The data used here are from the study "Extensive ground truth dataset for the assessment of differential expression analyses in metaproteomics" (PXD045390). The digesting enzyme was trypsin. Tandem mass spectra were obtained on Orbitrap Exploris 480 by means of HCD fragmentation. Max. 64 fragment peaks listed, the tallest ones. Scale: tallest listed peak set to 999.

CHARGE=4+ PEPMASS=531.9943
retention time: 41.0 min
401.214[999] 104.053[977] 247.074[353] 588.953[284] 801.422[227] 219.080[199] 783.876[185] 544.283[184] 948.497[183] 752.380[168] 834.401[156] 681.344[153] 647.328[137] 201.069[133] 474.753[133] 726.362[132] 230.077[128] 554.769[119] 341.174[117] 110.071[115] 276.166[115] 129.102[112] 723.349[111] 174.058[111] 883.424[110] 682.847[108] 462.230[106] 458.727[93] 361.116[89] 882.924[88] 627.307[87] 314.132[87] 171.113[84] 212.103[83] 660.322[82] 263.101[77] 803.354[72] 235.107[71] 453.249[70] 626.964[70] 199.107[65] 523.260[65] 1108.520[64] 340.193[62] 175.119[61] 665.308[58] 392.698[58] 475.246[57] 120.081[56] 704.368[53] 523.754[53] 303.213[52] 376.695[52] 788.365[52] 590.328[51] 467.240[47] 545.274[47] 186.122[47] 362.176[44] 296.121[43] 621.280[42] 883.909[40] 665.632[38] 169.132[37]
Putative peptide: MDNPTDSAGKC[Carbamidomethyl]PVAHGNTPR, near certain, 99%
PTMs: carbamidomethylation on C11
Formula: C85H137N29O31S2
Share of listed intensity explained: 59%
Bonds covered: 14 of 19
Stretches of unproven order: G9-K10, P12-V13, G16-P19
Peak assignments:
104.05,immonium M
110.07,immonium H
171.11,internal VA
175.12,y1
186.12,internal GK
199.11,internal PT
212.10,internal NP
219.08,a2
230.08,internal DN
247.07,b2
314.13,internal PTD
341.17,y6(2+)
361.12,b3
376.70,y7(2+)
474.75,y9(2+)
544.28,y5
554.77,y10(2+)
588.95,y17(3+)
626.96,y18(3+)
647.33,y12(2+)
665.31,y19(3+)
681.34,y6
682.85,y13(2+)
726.36,y14(2+)
752.38,y7
783.88,y15(2+)
834.40,y16(2+)
882.92,y17(2+)
883.42,y17(2+) isotope
948.50,y9
1108.52,y10